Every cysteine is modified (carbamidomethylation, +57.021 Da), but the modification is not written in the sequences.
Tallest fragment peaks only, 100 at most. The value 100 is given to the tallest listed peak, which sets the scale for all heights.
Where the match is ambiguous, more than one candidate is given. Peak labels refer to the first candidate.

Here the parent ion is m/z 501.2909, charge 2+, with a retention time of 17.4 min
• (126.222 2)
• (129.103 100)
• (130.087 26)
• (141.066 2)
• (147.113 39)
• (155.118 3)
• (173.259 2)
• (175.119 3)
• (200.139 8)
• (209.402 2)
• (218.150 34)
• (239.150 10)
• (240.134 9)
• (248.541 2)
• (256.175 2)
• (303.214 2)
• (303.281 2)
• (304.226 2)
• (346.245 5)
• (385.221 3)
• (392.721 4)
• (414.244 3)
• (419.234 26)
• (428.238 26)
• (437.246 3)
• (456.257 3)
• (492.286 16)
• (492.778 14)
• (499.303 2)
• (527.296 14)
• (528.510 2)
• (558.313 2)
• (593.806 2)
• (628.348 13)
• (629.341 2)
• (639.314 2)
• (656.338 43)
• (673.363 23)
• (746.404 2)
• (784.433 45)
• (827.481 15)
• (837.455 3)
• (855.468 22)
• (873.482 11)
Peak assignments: [(129.103, "y1-H2O"), (784.433, "b7"), (656.338, "b6"), (147.113, "y1"), (218.150, "y2"), (130.087, "y1-NH3"), (419.234, "b8-H2O^2"), (428.238, "b8^2"), (855.468, "b8"), (492.286, "p-H2O^2"), (527.296, "b5"), (492.778, "p-NH3^2"), (239.150, "b2-NH3"), (200.139, "y2-H2O"), (346.245, "y3"), (392.721, "b7^2"), (837.455, "b8-H2O"), (456.257, "b4"), (385.221, "b3"), (639.314, "b6-NH3"), (746.404, "y7"), (256.175, "b2"), (499.303, "a5")]
Ranked matches: {"VREAAEKAK": 0.99}
Mods: none
Formula: C42H76N14O14
Precursor mass error: +0.7 ppm
From protein: Stress-70 protein, mitochondrial (HSPA9, P38646)
Protein's organism: Homo sapiens
Measured neutral mass: 1000.567 Da
Order taken from the database: V1-R2

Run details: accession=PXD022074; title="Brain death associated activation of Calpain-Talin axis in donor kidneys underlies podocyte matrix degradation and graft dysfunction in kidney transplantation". Sample organism: Homo sapiens. Experimental condition: run type: fraction series; material: kidney cortex biopsy, pooled; fraction: gel slice 10. Proteolysis was carried out with trypsin. Source instrument: Q Exactive HF.